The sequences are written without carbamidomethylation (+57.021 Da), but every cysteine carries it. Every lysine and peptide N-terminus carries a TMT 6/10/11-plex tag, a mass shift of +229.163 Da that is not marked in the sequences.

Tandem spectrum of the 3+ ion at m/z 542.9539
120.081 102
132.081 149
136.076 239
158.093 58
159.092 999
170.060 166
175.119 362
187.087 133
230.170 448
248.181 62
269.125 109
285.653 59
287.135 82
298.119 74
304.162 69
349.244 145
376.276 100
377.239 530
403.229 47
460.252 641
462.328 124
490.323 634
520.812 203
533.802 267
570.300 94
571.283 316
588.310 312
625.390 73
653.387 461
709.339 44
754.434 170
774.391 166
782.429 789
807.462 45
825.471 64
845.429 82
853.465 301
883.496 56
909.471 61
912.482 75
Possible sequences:
  FIYEAWQGVER	high
Molecular formula: C74[13C]4H112N17[15N]O20
Mass error: -0.4 ppm
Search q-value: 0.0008
From protein: Mapk-regulated corepressor-interacting protein 1 (MCRIP1, C9JLW8)
Fragment assignments: immonium F (120.081); immonium Y (136.076); y1-NH3 (158.093); immonium W (159.092); y1 (175.119); whole tag (230.170); y5-H2O^2+ (285.653); y2-NH3 (287.135); y2 (304.162); a1 (349.244); b1 (377.239); y3 (403.229); y4 (460.252); a2 (462.328); b2 (490.323); y5-H2O (570.300); y5-NH3 (571.283); y5 (588.310); a3 (625.390); b3 (653.387); a4 (754.434); y6 (774.391); b4 (782.429); a5 (825.471); y7 (845.429); b5 (853.465)

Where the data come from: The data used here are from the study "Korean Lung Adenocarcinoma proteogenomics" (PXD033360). The origin of the sample is Homo sapiens. Recorded for this sample: material: lung tissue; clinical group: never-smoker lung adenocarcinoma without EGFR or ALK alteration; extract: tryptic peptides, high-pH reversed-phase fraction, global proteome; fraction: 11. Digested with trypsin. Spectra were acquired by HCD fragmentation; the instrument was Q Exactive.